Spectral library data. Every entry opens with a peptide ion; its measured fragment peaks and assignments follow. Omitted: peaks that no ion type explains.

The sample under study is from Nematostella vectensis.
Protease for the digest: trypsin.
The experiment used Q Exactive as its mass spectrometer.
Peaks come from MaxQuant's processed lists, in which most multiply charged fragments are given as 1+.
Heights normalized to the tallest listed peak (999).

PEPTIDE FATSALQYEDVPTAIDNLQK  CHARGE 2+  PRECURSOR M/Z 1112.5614
219.113 37 b2+
242.113 46 internal ATS-H2O
258.145 43 y2-NH3+
260.124 32 internal ATS
300.155 206 internal AID
320.159 33 b3+
389.182 38 b4-H2O+
460.217 116 b5-H2O+
478.231 80 b5+
498.257 36 internal PTAID
502.301 114 y4+
573.303 115 b6-H2O+
591.312 76 b6+
617.325 194 y5+
701.363 40 b7-H2O+
719.375 55 b7+
730.411 81 y6+
801.447 48 y7+
882.433 43 b8+
981.532 36 y9-H2O+
982.521 81 y9-NH3+
999.545 999 y9+
1098.612 186 y10+
1126.501 46 b10+
1213.641 162 y11+
1225.573 34 b11+
1324.665 51 y12-H2O+
1342.682 263 y12+
1505.744 402 y13+
1615.781 150 y14-H2O+
1633.801 121 y14+
1746.878 127 y15+
Probability: 99%

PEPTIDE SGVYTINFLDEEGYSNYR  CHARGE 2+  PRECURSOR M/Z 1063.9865
175.119 75 y1+
228.135 33 internal IN
244.129 237 b3+
247.109 48 internal YT-H2O
265.118 73 internal YT
329.183 34 internal TIN
338.182 48 y2+
375.203 32 internal INF
379.198 41 a4+
407.191 38 b4+
452.226 67 y3+
480.244 38 a5+
490.230 298 b5-H2O+
508.240 88 b5+
539.258 184 y4+
603.317 188 b6-H2O+
702.321 63 y5+
718.347 44 b7-NH3+
759.341 354 y6+
882.432 60 b8+
888.382 207 y7+
999.411 64 y8-H2O+
1017.425 333 y8+
1132.450 538 y9+
1245.538 558 y10+
1392.609 500 y11+
1489.616 152 y12-NH3+
1506.648 999 y12+
1602.720 37 y13-NH3+
1619.734 331 y13+
1720.781 228 y14+
1883.843 69 y15+
Probability: 99%

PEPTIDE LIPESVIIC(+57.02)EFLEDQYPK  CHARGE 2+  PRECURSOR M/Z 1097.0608
199.108 83 internal PE-CO
199.180 178 a2+
226.154 49 y2-H2O+
227.103 416 internal PE
244.165 371 y2+
296.123 159 internal PES-H2O
314.134 349 internal PES
413.202 401 internal PESV
518.263 72 y4-NH3+
526.288 562 internal PESVI
535.287 160 y4+
621.361 76 b6-H2O+
639.370 280 b6+
650.313 166 y5+
752.449 72 b7+
779.355 226 y6+
975.465 54 y16-NH3++
1039.511 147 y8+
1168.547 144 y9+
1311.554 55 y10-NH3+
1328.581 897 y10+
1441.666 999 y11+
1554.750 646 y12+
1740.834 69 y14+
1966.943 531 y16+
Probability: 99%